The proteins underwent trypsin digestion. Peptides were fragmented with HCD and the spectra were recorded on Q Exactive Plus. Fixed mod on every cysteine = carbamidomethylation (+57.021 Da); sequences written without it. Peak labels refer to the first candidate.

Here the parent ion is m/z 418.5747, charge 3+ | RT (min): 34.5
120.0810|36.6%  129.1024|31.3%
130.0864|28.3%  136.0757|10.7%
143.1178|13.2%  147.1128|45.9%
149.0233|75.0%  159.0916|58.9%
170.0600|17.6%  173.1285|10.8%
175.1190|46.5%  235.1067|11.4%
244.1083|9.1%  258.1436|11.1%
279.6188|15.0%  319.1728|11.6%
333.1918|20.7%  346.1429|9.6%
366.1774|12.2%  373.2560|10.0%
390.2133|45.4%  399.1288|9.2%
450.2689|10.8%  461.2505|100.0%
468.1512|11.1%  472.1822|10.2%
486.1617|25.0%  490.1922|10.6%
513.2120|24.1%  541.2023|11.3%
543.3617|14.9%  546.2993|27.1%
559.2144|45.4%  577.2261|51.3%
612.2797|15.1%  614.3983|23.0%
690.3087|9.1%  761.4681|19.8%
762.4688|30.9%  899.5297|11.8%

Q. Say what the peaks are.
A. 175.1190 y1 +R; 373.2560 y3 +VV; 543.3617 y5 +GL; 614.3983 y6 +A; 761.4681 y7 +F; 120.0810 immonium F

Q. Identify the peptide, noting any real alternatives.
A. INQHFAGLVVR
Chance of being right: 0.99

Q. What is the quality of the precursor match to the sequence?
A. The deviation from the calculated m/z of 418.5753 is -1.4 ppm.

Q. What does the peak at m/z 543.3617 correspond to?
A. The ion y5 gives the peak at m/z 543.3617; it corresponds to the last 5 residues (GLVVR), charge 1+.

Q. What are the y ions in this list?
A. y1, y3, y5, y6 and y7.

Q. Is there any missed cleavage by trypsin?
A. There are none.